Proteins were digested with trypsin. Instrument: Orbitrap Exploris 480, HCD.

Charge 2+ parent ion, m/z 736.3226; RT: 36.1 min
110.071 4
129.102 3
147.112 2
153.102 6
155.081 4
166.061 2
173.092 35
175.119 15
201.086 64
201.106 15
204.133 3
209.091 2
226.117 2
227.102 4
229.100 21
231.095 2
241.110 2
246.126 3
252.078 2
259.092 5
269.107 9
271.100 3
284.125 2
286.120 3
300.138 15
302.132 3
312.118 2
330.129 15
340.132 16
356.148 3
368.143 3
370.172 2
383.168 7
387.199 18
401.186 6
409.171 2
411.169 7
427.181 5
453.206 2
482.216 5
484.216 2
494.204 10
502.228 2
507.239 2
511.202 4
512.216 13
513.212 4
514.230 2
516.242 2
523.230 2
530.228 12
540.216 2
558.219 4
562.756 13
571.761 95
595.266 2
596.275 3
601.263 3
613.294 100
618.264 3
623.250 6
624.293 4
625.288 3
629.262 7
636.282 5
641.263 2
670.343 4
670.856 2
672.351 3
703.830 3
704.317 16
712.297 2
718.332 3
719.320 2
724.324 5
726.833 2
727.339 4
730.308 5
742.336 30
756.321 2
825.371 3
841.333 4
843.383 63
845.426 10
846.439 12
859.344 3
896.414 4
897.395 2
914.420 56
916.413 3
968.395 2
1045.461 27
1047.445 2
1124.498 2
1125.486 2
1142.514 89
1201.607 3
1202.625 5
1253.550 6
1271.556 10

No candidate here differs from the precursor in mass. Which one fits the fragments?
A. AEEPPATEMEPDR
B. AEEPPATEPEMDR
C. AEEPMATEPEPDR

C, sequence AEEPMATEPEPDR.

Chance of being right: 99%
Peaks accounted for:
175.119,y1
387.199,y3
516.242,y4
613.294,y5
742.336,y6
843.383,y7
914.420,y8
1045.461,y9
523.230,y9^2+
1142.514,y10
571.761,y10^2+
1271.556,y11
636.282,y11^2+
201.086,b2
330.129,b3
427.181,b4
558.219,b5
629.262,b6
730.308,b7
859.344,b8
370.172,y3-NH3
724.324,y6-H2O
825.371,y7-H2O
896.414,y8-H2O
897.395,y8-NH3
514.230,y9-H2O^2+
1124.498,y10-H2O
1125.486,y10-NH3
562.756,y10-H2O^2+
1253.550,y11-H2O
312.118,b3-H2O
409.171,b4-H2O
540.216,b5-H2O
712.297,b7-H2O
841.333,b8-H2O
173.092,a2
302.132,a3
530.228,a5
601.263,a6
201.106,internal-PM-CO
209.091,internal-EP-H2O
227.102,internal-EP
229.100,internal-PM
231.095,internal-TE
259.092,internal-EE
300.138,internal-PMA
401.186,internal-PMAT